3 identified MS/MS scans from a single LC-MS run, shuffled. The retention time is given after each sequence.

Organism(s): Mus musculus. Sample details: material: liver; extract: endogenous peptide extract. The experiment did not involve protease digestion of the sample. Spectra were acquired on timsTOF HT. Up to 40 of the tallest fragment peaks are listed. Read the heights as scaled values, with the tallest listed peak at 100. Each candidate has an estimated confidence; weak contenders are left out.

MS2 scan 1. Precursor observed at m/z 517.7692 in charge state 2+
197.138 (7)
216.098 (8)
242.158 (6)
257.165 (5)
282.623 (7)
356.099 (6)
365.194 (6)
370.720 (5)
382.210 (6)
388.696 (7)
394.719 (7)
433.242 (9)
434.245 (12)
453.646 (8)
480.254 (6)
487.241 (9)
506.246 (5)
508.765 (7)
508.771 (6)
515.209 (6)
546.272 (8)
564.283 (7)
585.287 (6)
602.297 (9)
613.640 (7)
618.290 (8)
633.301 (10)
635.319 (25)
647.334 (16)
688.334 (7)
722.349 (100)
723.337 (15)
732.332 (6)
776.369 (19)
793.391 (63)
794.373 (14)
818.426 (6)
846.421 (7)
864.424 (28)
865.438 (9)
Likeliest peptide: GLAASAMKSQA
Confidence: very strong, 99%
Fragment annotation:
y7: 722.35
y8: 793.39
y9: 864.42
y6: 635.32
y8-17: 776.37
y4: 433.24
b7: 602.30
y5-18: 546.27
SQ internal: 216.10
y6-17: 618.29
y5: 564.28
parent-18^2: 508.77
y9-18: 846.42
b5-18: 382.21
y10-18^2: 480.25
RT (min): 11.2

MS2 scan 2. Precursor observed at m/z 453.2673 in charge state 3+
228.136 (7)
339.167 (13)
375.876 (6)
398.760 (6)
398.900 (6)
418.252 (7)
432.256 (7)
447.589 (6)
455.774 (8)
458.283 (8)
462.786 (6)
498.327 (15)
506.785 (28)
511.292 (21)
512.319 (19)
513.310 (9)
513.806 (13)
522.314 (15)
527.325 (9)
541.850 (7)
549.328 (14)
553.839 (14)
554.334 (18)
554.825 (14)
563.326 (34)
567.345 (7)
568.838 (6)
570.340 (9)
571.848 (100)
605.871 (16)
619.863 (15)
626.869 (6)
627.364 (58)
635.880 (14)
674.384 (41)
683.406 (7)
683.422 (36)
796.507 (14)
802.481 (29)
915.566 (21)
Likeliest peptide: SQVQLKGRDLLT
Confidence: very strong, 99%
Fragment annotation:
y10^2: 571.85
y11-17^2: 627.36
y6: 674.38
b10^2: 563.33
y7: 802.48
b9^2: 506.79
y8: 915.57
y9^2: 522.31
b11^2: 619.86
y11^2: 635.88
y9-17^2: 513.81
y9-18^2: 513.31
y8^2: 458.28
QV internal: 228.14
parent-17^3: 447.59
y11-18^2: 626.87
RT (min): 19.3

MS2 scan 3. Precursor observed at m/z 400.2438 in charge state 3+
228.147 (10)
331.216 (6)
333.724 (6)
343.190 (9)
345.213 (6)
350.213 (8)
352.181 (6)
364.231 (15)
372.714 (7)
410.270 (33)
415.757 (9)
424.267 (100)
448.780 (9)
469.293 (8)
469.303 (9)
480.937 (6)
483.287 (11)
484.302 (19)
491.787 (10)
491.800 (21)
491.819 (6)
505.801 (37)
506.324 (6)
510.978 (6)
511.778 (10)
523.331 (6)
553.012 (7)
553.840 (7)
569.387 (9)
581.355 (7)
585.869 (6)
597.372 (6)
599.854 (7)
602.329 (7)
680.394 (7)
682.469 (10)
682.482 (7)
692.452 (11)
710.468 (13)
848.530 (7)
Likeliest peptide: RAQKLLHYLG
Confidence: very strong, 99%
Fragment annotation:
b7^2: 424.27
b8^2: 505.80
b4: 484.30
b6: 710.47
b6-18: 692.45
a6: 682.47
b2: 228.15
b7-17^2: 415.76
a5: 569.39
y5: 602.33
parent^2: 599.85
y3: 352.18
b5: 597.37
RT (min): 15.8